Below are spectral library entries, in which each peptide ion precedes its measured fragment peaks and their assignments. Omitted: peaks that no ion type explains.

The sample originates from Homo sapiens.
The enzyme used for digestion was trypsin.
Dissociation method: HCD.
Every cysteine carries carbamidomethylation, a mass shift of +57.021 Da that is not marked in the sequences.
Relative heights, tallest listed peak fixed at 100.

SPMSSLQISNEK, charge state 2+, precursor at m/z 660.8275
129.103 6 y(1)-H2O
130.087 4 y(1)-NH3
147.112 5 y(1)
157.097 55 a(2)
185.092 63 b(2)
201.105 22 PM-CO internal
201.122 6 SL internal
229.100 14 PM internal
242.149 6 LQ internal
258.145 5 y(2)-H2O
276.156 6 y(2)
298.120 27 b(3)-H2O
316.132 21 b(3)
390.197 19 y(3)
403.166 11 b(4)
459.219 3 y(4)-H2O
472.186 15 b(5)-H2O
477.229 68 y(4)
585.271 8 b(6)-H2O
590.315 38 y(5)
617.311 12 y(11)^2
701.348 7 y(6)-NH3
718.375 33 y(6)
731.340 7 b(7)
831.456 38 y(7)
918.488 48 y(8)
987.516 5 y(9)-H2O
1005.521 100 y(9)
1136.561 58 y(10)
Est. probability: 99%

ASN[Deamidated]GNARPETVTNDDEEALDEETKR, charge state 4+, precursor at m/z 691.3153
256.093 17 b(3)-H2O
342.128 19 EET-H2O internal
360.139 51 EET internal
445.730 17 y(7)^2
481.250 21 y(8)^2
533.306 18 y(4)
601.278 19 y(10)-H2O^2
662.346 41 y(5)
667.807 17 y(11)^2
773.366 20 y(20)^3
777.372 88 y(6)
782.339 47 y(13)^2
782.841 54 y(13)^2 isotope
824.361 17 y(14)-NH3^2
830.380 71 y(22)^3
832.865 77 y(14)^2
868.732 66 y(23)^3
890.454 88 y(7)
897.737 92 y(24)^3
961.497 100 y(8)
1090.536 35 y(9)
Est. probability: 85%
Runners-up: ASNGN[Deamidated]ARPETVTNDDEEALDEETKR (10%)

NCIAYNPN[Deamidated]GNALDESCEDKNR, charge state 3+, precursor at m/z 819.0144
133.043 5 immonium C(cam)
136.076 12 immonium Y
175.119 19 y(1)
185.129 5 IA internal
207.113 6 AY-CO internal
235.108 8 AY internal
243.109 5 GNA internal
246.127 7 CI-CO internal
247.085 12 a(2)
258.055 6 b(2)-NH3
270.108 5 PN[Deamidated]G internal
274.122 5 CI internal
275.081 70 b(2)
278.114 8 YN internal
289.163 5 y(2)
349.152 6 AYN internal
371.140 6 b(3)-NH3
384.150 8 NPN[Deamidated]G internal
388.165 31 b(3)
417.257 17 y(3)
442.177 5 b(4)-NH3
455.189 7 PN[Deamidated]GNA internal
459.202 15 b(4)
568.274 6 PN[Deamidated]GNAL internal
754.325 18 y(13)^2
811.840 18 y(14)^2
821.358 5 y(6)
851.362 11 y(15)-H2O^2
851.857 20 y(15)-NH3^2
860.365 100 y(15)^2
908.387 20 y(7)
917.390 7 y(16)^2
1034.438 5 y(18)^2
1037.430 17 y(8)
1152.459 29 y(9)
1265.542 18 y(10)
1336.576 8 y(11)
1450.626 8 y(12)
1507.653 9 y(13)
1622.678 8 y(14)
1719.722 10 y(15)
Est. probability: 99%